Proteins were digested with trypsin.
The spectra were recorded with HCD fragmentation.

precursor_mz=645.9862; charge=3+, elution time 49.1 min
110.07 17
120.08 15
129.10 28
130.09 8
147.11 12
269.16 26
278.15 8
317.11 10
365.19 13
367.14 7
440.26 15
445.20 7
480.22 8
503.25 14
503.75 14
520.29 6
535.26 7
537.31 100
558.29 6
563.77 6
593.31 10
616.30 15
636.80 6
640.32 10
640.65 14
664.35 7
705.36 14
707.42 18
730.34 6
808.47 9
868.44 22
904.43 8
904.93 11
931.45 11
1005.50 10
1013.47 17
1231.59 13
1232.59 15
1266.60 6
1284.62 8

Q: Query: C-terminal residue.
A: It is lysine (K).

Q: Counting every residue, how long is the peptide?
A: The peptide is 16 residues long.

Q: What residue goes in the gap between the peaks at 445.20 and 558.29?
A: The distance between the peaks is 113.09, which fits the residue mass of leucine or isoleucine (L/I), 113.08.

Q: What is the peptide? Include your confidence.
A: KSNDLFPEHGFWISMK
Chance of being right: 0.99
Alternative assignments: -

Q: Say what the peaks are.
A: 129.10 is y1-H2O, 868.44 is y7, 110.07 is imm(H), 120.08 is imm(F), 1232.59 is y10 M+1, 616.30 is y10(2+), 640.65 is p-NH3(3+) M+1, 705.36 is b6, 503.75 is y8(2+) M+1, 503.25 is y8(2+), 365.19 is y3, 1231.59 is y10, 147.11 is y1, 931.45 is b8, 904.93 is y15(2+) M+1, 1005.50 is y8, 317.11 is int SND, 640.32 is p-NH3(3+), 904.43 is y15(2+), 130.09 is y1-NH3, 278.15 is y2, 445.20 is b4, 664.35 is y5, 558.29 is b5, 636.80 is b11(2+)